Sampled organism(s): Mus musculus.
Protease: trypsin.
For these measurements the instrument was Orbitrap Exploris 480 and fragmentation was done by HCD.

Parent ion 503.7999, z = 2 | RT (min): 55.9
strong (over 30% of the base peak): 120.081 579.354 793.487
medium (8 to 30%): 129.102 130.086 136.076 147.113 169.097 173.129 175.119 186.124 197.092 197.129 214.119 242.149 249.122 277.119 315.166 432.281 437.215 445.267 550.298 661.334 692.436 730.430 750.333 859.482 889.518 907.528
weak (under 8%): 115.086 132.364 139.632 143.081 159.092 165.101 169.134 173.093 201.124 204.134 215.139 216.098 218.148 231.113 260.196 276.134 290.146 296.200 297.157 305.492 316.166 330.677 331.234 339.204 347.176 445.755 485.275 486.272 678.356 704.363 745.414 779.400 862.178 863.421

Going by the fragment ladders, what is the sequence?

Taking the precursor at m/z 503.7999 with its charge of 2+, we get a neutral mass of 1005.585 Da.

y ions read from the C-terminal end; the starting point is water plus a proton (19.018):
y1 147.113: +128.095 = K
y2 218.148: +71.035 = A
y3 331.234: +113.086 = L/I
y4 432.281: +101.047 = T
y5 579.354: +147.073 = F
y6 692.436: +113.082 = L/I
y7 793.487: +101.051 = T
y8 907.528: +114.041 = N
From the last y ion to the intact peptide (MH+): 99.06 = V

b ions in order from the N-terminus, measured from a proton (1.007):
b2 214.119: +213.112 = a gap that could be G + R, or N + V
b3 315.166: +101.047 = T

The matched sequence, VNTLFTLAK, has a theoretical mass of 1005.586 Da. Caveat: nothing in these steps tells L from I.

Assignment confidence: secure, 99%
Marked peaks: 147.113 y1; 218.148 y2; 331.234 y3; 432.281 y4; 579.354 y5; 692.436 y6; 793.487 y7; 907.528 y8; 214.119 b2; 315.166 b3; 129.102 y1-H2O; 130.086 y1-NH3; 201.124 y2-NH3; 889.518 y8-H2O; 445.267 y8-H2O 2+; 445.755 y8-NH3 2+; 197.092 b2-NH3; 297.157 b3-H2O; 186.124 a2; 197.129 internal-TL-H2O; 215.139 internal-TL; 216.098 internal-NT; 231.113 internal-FT-H2O; 249.122 internal-FT; 120.081 imm F